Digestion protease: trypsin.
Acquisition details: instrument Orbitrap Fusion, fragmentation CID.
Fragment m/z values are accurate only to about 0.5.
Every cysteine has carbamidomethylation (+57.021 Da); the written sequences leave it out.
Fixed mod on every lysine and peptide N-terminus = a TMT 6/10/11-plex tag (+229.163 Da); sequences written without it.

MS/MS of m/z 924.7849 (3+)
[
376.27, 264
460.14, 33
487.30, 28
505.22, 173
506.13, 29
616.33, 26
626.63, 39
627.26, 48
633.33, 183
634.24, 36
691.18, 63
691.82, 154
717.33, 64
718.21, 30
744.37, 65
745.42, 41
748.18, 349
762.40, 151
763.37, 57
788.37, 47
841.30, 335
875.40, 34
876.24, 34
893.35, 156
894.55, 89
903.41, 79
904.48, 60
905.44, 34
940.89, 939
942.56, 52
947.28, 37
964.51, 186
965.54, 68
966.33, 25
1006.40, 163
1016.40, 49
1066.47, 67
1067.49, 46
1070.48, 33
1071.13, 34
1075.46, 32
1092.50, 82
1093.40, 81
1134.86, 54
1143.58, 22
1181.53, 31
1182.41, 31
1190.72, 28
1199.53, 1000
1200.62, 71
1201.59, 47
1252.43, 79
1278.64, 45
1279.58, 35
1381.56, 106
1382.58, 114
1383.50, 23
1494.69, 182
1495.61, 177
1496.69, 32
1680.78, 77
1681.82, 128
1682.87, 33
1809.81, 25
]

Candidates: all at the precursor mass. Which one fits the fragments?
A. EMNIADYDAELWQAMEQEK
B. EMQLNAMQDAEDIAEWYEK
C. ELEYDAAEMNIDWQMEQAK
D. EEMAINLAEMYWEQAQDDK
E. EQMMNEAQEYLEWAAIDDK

EMNIADYDAELWQAMEQEK, candidate A.

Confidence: 99%
Annotation:
| m/z | ion |
|---|---|
| 376.27 | y1 |
| 487.30 | y2-H2O |
| 505.22 | y2 |
| 506.13 | y2 isotope |
| 616.33 | y3-NH3 |
| 633.33 | y3 |
| 634.24 | y3 isotope |
| 691.18 | b10 2+ |
| 717.33 | b4 |
| 718.21 | b4 isotope |
| 744.37 | y4-H2O |
| 748.18 | b11 2+ |
| 762.40 | y4 |
| 763.37 | y4 isotope |
| 788.37 | b5 |
| 841.30 | b12 2+ |
| 893.35 | y5 |
| 903.41 | b6 |
| 940.89 | b14 2+ |
| 964.51 | y6 |
| 965.54 | y6 isotope |
| 1006.40 | b15 2+ |
| 1066.47 | b7 |
| 1067.49 | b7 isotope |
| 1070.48 | b16 2+ |
| 1075.46 | y7-NH3 |
| 1092.50 | y7 |
| 1181.53 | b8 |
| 1199.53 | b18 2+ |
| 1252.43 | b9 |
| 1278.64 | y8 |
| 1279.58 | y8 isotope |
| 1381.56 | b10 |
| 1382.58 | b10 isotope |
| 1494.69 | b11 |
| 1495.61 | b11 isotope |
| 1680.78 | b12 |